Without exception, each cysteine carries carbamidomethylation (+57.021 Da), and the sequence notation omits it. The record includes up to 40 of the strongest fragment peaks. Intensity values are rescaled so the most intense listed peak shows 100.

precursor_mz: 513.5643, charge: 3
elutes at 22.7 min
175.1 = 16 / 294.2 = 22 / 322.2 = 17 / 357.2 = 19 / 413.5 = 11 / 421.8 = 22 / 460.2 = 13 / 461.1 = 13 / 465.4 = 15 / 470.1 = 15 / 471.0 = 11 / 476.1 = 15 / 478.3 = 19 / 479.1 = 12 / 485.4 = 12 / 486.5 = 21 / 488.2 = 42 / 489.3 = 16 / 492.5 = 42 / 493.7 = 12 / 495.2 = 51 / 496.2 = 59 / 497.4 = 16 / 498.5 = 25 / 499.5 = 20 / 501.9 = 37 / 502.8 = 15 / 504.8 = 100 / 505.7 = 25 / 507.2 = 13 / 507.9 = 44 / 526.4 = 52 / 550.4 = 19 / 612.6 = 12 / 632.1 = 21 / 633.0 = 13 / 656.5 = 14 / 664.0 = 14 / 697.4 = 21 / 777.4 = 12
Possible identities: {"DKEDPQEM[+15.9949]PHSPL": "90%"}
PTMs: oxidation on M8
Elemental formula: C64H99N17O25S
Bond coverage: 5 of 12
Specificity: one end was not made by the enzyme
Peak assignments: y5 (550.4) | y6 (697.4) | y9^2 (526.4) | b4 (488.2) | b6^2 (357.2) | b7^2 (421.8) | b8^2 (495.2) | b10^2 (612.6) | a4 (460.2) | p-18^3 (507.9) | b4 13C (489.3)

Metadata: Experimental condition: run type: standard; material: synthetic tryptic peptide pool. These are CID spectra acquired on Orbitrap Fusion ETD. Fragment tolerance: 0.5 m/z. Origin: chemical peptide synthesis.